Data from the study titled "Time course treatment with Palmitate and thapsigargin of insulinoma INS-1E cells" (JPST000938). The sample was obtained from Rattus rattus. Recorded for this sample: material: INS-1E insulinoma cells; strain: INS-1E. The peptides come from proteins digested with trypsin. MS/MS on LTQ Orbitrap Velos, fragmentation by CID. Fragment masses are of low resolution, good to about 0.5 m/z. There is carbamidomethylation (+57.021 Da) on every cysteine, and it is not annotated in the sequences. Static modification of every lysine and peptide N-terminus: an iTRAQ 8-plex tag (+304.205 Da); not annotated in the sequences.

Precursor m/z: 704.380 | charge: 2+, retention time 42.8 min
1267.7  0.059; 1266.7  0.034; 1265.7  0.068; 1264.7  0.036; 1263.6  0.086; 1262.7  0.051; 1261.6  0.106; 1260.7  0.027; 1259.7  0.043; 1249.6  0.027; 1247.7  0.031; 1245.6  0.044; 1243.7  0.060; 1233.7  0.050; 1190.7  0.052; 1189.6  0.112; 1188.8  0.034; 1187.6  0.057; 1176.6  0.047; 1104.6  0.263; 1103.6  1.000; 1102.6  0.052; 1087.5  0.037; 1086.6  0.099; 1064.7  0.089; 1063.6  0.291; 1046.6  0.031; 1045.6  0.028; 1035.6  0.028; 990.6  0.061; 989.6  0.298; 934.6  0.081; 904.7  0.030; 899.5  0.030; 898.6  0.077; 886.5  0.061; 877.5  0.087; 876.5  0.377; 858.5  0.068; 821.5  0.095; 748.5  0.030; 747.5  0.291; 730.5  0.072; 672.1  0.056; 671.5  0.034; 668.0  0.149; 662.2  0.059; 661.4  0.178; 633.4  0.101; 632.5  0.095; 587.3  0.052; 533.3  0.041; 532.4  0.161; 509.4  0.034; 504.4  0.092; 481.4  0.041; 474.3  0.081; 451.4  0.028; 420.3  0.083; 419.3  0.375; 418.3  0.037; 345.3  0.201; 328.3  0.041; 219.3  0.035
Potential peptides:
1. NIECIELGR (very high, 99%)
PTMs: only the fixed ones
Chemical formula: C52[13C]7H102N17[15N]O19S
Backbone bonds with an ion: 8 of 8
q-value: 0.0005
Observed mass: 1406.745 Da
Order not fixed by the main ion series: none
Ion assignments: 328.3 y3-NH3, 345.3 y3, 419.3 b1, 420.3 b1 isotope, 474.3 y4, 504.4 a2, 532.4 b2, 533.3 b2 isotope, 587.3 y5, 633.4 a3, 661.4 b3, 662.2 b3 isotope, 730.5 y6-NH3, 747.5 y6, 748.5 y6 isotope, 821.5 b4, 858.5 y7-H2O, 876.5 y7, 877.5 y7 isotope, 934.6 b5, 989.6 y8, 990.6 y8 isotope, 1035.6 a6, 1045.6 b6-H2O, 1046.6 b6-NH3, 1063.6 b6, 1064.7 b6 isotope, 1176.6 b7, 1233.7 b8